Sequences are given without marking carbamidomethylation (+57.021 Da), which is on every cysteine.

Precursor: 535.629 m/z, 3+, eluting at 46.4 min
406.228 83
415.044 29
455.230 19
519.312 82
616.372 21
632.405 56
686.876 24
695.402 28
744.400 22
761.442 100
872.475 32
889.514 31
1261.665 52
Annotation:
y_4	406.228
y_5 +I	519.312
y_6 +I	632.405
y_7 +E	761.442
y_8 +Q	889.514
y_11 +PQF	1261.665
y_12^2 +K	695.402
y_7-NH3	744.400
y_8-NH3	872.475
y_12-NH3^2	686.876
Likeliest peptide: TNKPQFQEIIASTK, 99%
Modifications: none | Chemical formula: C71H117N19O23 | Calculated monoisotopic mass: 1603.8570 Da | Explained intensity: 88% | Bond coverage: 7 of 13 | Source protein: ATP synthase subunit alpha, chloroplastic (atpA, P56757) | Observed mass: 1603.865 Da

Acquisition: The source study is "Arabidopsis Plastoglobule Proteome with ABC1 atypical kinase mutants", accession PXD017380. Sample origin: Arabidopsis thaliana. Thylakoids pelleted from leaf homogenate; plastoglobules released by sonication and floated on sucrose, lyophilized; SDS-PAGE, lanes cut into 7 or 9 slices, in-gel trypsin digestion; label-free nano-LC-MS/MS on Q Exactive. The sample: strain: Col-0; time: 2.5 weeks growth; medium: soil, 16 hour photoperiod. Digestion of the proteins employed trypsin. Acquisition was done on Q Exactive.